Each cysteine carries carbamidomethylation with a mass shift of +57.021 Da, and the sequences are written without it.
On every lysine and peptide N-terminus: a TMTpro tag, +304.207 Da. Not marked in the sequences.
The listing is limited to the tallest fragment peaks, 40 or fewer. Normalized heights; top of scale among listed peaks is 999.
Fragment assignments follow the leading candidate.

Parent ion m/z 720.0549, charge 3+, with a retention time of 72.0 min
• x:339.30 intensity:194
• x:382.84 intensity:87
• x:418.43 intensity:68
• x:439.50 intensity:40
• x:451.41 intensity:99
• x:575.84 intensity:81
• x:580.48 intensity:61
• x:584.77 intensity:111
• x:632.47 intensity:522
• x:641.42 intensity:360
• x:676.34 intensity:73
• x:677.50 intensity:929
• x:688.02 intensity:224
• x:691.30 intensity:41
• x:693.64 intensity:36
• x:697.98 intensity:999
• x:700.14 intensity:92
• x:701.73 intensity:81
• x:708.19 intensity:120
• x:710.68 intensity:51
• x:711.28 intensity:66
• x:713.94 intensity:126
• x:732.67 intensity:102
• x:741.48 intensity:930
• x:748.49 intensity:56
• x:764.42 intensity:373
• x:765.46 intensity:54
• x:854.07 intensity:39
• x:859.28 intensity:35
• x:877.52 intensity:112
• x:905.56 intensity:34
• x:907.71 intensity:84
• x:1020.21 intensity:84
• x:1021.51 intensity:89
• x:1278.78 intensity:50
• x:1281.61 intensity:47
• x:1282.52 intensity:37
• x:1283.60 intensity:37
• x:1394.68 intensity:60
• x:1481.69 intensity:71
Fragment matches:
451.41 → y1 +K
580.48 → y2 +E
677.50 → y3 +P
339.30 → y3^2
764.42 → y4 +S
382.84 → y4^2
877.52 → y5 +L
439.50 → y5^2
584.77 → b8^2
1281.61 → b9 +L
641.42 → b9^2
1394.68 → b10 +L
697.98 → b10^2
1481.69 → b11 +S
741.48 → b11^2
575.84 → b8-H2O^2
632.47 → b9-H2O^2
732.67 → b11-H2O^2
765.46 → y4 13C
1282.52 → b9 13C
Peptide: SPYDGNETLLSPEK, 90%
Explained intensity: 78%
Backbone bonds with an ion: 6 of 13
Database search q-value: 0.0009
From protein: Queuine tRNA-ribosyltransferase catalytic subunit 1 (QTRT1, Q9BXR0)
Order taken from the database: S1-T8

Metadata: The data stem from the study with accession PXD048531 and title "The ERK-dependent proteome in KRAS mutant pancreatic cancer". Taxonomy: Homo sapiens. Recorded for this sample: material: cultured cells; health: pancreatic ductal adenocarcinoma (KRAS mutant); extract: total peptides (global proteome); multiplexed conditions: SCH772984 1 uM vs vehicle (DMSO), 1 h and 24 h; fraction: 16. Proteins were proteolysed with trypsin. Instrument: Orbitrap Fusion Lumos; fragmentation: CID. Low-resolution MS/MS; allow 0.5 m/z on fragment masses.